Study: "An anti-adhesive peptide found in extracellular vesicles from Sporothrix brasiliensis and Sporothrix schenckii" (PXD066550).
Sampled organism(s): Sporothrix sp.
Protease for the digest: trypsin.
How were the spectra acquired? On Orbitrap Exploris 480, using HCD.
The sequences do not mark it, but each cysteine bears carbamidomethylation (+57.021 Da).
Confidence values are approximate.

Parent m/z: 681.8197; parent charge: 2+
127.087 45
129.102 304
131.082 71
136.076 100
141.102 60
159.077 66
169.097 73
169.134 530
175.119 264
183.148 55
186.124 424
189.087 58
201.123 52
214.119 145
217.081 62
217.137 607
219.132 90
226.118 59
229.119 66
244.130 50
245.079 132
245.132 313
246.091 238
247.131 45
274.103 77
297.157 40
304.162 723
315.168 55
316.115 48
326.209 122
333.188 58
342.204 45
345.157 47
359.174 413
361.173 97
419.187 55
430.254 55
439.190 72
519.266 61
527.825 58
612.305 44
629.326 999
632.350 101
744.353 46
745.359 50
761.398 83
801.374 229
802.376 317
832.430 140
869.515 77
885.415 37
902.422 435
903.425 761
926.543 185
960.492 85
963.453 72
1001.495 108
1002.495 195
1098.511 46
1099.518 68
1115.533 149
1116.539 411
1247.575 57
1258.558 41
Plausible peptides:
1) SADEQAELWSAR - 90%
Cleavages seen: 9 of 11 | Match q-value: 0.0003 | Stretches of unproven order: S1-A2, S10-A11
Fragment annotation:
- y1, 175.119
- y3, 333.188
- y4, 519.266
- y5, 632.350
- y6, 761.398
- y7, 832.430
- y8, 960.492
- b2, 159.077
- b3, 274.103
- y11-NH3, 1258.558
- a2, 131.082